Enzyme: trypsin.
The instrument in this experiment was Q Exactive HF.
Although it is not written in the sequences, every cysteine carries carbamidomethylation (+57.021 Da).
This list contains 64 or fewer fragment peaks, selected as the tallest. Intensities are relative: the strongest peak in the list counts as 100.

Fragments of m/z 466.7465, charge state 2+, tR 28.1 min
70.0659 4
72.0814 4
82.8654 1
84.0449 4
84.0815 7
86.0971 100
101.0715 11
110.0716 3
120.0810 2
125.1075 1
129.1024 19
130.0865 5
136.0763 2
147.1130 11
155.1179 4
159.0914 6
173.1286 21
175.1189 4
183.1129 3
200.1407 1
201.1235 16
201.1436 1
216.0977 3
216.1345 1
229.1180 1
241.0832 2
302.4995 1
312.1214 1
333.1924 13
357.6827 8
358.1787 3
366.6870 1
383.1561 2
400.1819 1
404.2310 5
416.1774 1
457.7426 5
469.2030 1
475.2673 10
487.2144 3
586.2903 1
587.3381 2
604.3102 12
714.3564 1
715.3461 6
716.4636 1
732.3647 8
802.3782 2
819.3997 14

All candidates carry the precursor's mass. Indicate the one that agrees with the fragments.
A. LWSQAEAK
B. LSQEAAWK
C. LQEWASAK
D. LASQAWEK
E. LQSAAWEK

B
The b and y ions that match come to 4 for A, 9 for B, 3 for C, 2 for D and 3 for E.

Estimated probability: 99%
Peak identities: 84.04 imm. E-H2O | 84.08 imm. K-NH3 | 86.10 imm. L/I | 101.07 imm. Q | 129.10 y1-H2O | 130.09 y1-NH3 | 147.11 y1 | 159.09 imm. W | 173.13 a2 | 183.11 b2-H2O | 201.12 b2 | 216.10 int SQ | 333.19 y2 | 357.68 y6-H2O 2+ | 358.18 y6-NH3 2+ | 366.69 y6 2+ | 400.18 int QEAA | 404.23 y3 | 416.18 int SQEA | 457.74 precursor-H2O 2+ | 475.27 y4 | 604.31 y5 | 714.36 y6-H2O | 715.35 y6-NH3 | 732.36 y6 | 802.38 y7-NH3 | 819.40 y7